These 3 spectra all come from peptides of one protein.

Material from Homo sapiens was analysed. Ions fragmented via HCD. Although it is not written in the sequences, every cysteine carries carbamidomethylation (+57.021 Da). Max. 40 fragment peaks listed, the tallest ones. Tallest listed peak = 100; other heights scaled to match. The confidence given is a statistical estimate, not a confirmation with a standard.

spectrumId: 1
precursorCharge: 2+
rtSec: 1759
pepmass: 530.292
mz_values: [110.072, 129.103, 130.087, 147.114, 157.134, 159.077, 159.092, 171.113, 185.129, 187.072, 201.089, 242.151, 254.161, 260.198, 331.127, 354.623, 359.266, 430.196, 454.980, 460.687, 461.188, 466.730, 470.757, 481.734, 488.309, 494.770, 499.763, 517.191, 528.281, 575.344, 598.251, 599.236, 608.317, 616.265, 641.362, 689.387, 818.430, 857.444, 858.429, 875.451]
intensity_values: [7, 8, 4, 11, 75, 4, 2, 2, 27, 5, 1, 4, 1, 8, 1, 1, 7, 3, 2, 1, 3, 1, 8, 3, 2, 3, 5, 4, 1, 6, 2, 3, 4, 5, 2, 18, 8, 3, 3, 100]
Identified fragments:
ion	m/z
y(1) +K	147.114
y(2) +L	260.198
y(3) +V	359.266
y(4) +E	488.309
y(5) +S	575.344
y(6) +N	689.387
y(7) +E	818.430
y(8) +G	875.451
y(9)²⁺ +L	494.770
b(2) +AL	185.129
b(3) +G	242.151
y(1)-H2O	129.103
y(1)-NH3	130.087
y(8)-H2O	857.444
y(8)-NH3	858.429
a(2)	157.134
internal GE-CO	159.077
internal LG	171.113
internal GE	187.072
internal ENS	331.127
internal NSEV	430.196
Top hit: ALGENSEVLK
Certainty: confident

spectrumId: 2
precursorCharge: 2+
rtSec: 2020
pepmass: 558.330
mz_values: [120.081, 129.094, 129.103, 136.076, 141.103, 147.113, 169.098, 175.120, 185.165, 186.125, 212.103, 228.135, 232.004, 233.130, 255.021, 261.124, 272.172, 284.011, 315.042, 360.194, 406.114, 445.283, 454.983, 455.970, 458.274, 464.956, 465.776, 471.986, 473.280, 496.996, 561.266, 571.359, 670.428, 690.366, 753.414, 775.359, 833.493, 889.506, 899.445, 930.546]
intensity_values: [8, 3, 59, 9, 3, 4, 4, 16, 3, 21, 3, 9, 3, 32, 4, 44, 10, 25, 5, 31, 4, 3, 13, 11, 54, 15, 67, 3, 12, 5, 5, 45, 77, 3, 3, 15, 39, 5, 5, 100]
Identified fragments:
ion	m/z
y(1) +R	175.120
y(4) +PSV	458.274
y(5) +L	571.359
y(6) +V	670.428
y(7) +Y	833.493
y(8) +P	930.546
y(8)²⁺	465.776
b(2) +GK	186.125
b(2)-NH3	169.098
internal PY-CO	233.130
internal PY	261.124
internal PYV	360.194
internal PYVL	473.280
imm Y	136.076
Top hit: GKPYVLPSVR
Certainty: probable

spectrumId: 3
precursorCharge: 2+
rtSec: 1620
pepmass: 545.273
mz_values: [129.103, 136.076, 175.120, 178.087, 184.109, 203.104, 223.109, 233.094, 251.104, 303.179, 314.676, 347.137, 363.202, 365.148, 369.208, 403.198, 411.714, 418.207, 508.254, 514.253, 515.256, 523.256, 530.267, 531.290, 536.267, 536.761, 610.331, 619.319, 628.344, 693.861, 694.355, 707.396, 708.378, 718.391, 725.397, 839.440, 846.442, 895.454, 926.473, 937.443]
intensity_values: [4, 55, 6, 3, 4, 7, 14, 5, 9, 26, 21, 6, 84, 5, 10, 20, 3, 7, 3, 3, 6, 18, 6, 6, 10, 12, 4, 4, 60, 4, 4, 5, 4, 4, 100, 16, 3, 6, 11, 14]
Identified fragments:
ion	m/z
y(1) +R	175.120
y(3) +GA	303.179
y(4) +N[Deamidated]	418.207
y(5) +L	531.290
y(6) +P	628.344
y(6)²⁺	314.676
y(7) +P	725.397
y(7)²⁺	363.202
y(8) +N	839.440
y(9) +S	926.473
b(2) +YS	251.104
b(3) +N	365.148
y(8)-NH3²⁺	411.714
b(2)-H2O	233.094
b(3)-H2O	347.137
a(2)	223.109
precursor-H2O²⁺	536.267
precursor-NH3²⁺	536.761
imm Y	136.076
Top hit: YSNPPLN[Deamidated]GAR
Certainty: confident

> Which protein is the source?
Aspartate aminotransferase, mitochondrial (GOT2, P00505).

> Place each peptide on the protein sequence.
GKPYVLPSVR (72-81), ALGENSEVLK (113-122), YSNPPLNGAR (316-325).

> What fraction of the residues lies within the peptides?
Together they cover 30 out of 430 residues (7%).